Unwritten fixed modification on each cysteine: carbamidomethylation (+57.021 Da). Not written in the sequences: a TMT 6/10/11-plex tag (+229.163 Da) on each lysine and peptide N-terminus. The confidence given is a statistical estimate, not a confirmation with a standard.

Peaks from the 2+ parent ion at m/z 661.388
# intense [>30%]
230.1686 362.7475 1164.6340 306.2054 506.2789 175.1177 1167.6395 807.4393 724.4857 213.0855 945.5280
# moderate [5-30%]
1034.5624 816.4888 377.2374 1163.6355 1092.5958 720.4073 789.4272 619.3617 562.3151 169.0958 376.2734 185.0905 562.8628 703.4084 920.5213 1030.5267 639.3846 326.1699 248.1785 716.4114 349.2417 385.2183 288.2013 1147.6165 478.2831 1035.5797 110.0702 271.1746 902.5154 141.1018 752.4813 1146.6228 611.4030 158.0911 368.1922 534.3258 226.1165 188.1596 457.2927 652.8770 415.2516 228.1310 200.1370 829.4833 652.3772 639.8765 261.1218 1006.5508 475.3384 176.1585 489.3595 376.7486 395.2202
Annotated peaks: 175.1177 is y1 +R; 288.2013 is y2 +L; 703.4084 is y6; 816.4888 is y7 +I; 945.5280 is y8 +E; 377.2374 is b1 +F; 506.2789 is b2 +E; 619.3617 is b3 +I; 720.4073 is b4 +T; 807.4393 is b5 +S; 920.5213 is b6 +L; 1034.5624 is b7 +N; 158.0911 is y1-NH3; 271.1746 is y2-NH3; 385.2183 is y3-NH3; 789.4272 is b5-H2O; 902.5154 is b6-H2O; 349.2417 is a1; 478.2831 is a2; 652.3772 is p-H2O^2; 652.8770 is p-NH3^2; 415.2516 is internal ITSL; 230.1686 is tag ion
Putative IDs:
1. FEITSLNLR: 99%
Modified residues: only the fixed ones
Formula: C57[13C]4H101N14[15N]O17
Monoisotopic mass: 1320.7604 Da
Explained intensity: 44%
Bond coverage: 8 of 8
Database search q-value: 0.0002
Protein's organism: Mus musculus
Measured neutral mass: 1320.761 Da

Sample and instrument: Organisms in this study: Homo sapiens and Mus musculus. Conditions of this sample: method: TMT isobaric labelling, high pH reversed-phase fractionation, nanoLC-MS/MS DDA; fraction: fraction 3. Digestion: trypsin. MS/MS fragmentation: HCD.